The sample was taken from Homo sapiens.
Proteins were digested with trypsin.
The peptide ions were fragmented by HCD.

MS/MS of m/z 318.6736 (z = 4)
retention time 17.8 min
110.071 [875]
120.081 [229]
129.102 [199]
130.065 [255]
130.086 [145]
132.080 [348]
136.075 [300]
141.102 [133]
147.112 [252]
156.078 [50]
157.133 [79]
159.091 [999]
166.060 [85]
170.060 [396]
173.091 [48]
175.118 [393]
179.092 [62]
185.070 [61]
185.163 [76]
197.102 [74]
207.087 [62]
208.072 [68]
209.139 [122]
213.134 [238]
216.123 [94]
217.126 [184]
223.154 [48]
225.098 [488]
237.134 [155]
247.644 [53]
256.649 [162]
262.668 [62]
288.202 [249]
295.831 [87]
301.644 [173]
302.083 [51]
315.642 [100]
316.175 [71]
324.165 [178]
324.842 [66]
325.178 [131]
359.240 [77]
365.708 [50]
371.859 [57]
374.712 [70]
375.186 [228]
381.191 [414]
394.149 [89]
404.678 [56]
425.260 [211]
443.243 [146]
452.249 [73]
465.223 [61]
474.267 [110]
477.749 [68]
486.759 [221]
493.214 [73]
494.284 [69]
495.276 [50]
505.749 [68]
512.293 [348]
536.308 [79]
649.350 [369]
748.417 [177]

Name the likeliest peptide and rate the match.
IWSHVHSHLR (confidence 99%)

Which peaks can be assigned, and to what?
- y1, 175.118
- y2, 288.202
- y3, 425.260
- y3++, 213.134
- y4, 512.293
- y4++, 256.649
- y5, 649.350
- y5++, 325.178
- y6, 748.417
- y6++, 374.712
- y7++, 443.243
- y7+++, 295.831
- y8++, 486.759
- y8+++, 324.842
- y4-H2O, 494.284
- y4-H2O++, 247.644
- y5-H2O++, 316.175
- y6-H2O++, 365.708
- y8-H2O++, 477.749
- int SH-CO, 197.102
- int SH-H2O, 207.087
- int HV-CO, 209.139
- int SH, 225.098
- int HV, 237.134
- int SHV, 324.165
- imm(H), 110.071
- imm(W), 159.091

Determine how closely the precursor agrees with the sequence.
m/z (calc) = 318.6744; error = -2.4 ppm.